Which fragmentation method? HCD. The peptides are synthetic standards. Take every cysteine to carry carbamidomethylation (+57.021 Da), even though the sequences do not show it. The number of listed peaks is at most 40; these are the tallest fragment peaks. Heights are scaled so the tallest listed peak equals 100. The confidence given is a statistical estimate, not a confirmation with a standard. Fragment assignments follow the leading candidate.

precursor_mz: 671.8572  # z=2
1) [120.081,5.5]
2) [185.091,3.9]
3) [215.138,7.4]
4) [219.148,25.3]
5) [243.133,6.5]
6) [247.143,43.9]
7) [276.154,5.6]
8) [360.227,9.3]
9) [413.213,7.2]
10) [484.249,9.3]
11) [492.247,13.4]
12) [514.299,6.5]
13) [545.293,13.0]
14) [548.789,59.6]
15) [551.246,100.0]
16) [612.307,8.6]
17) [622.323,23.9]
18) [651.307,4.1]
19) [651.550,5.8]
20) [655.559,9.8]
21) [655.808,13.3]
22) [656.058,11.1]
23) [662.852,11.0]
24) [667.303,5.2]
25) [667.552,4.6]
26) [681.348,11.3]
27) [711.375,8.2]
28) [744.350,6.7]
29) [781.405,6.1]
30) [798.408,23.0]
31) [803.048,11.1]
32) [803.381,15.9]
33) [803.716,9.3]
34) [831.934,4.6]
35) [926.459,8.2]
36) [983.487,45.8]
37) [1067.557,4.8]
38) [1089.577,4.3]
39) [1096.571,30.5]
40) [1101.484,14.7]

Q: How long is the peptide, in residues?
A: A total of 12 residues.

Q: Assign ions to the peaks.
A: 120.081 [imm(F)], 219.148 [a2], 247.143 [b2], 276.154 [y2], 360.227 [b3], 413.213 [y3], 484.249 [y4], 492.247 [y9^2], 548.789 [y10^2], 612.307 [y5], 622.323 [y11^2], 662.852 [precursor-18^2], 711.375 [y6], 798.408 [y7], 926.459 [y8], 983.487 [y9], 1067.557 [b10], 1096.571 [y10]

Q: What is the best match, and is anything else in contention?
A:
1. VFLGQSVQAHEK [very strong]

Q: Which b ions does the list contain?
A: b2, b3 and b10.

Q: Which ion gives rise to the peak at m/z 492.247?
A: You are looking at y9^2 at m/z 492.247, which corresponds to the last 9 residues (GQSVQAHEK), charge 2+.

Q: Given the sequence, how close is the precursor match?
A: Against the calculated m/z of 671.8593, the error is -3.2 ppm.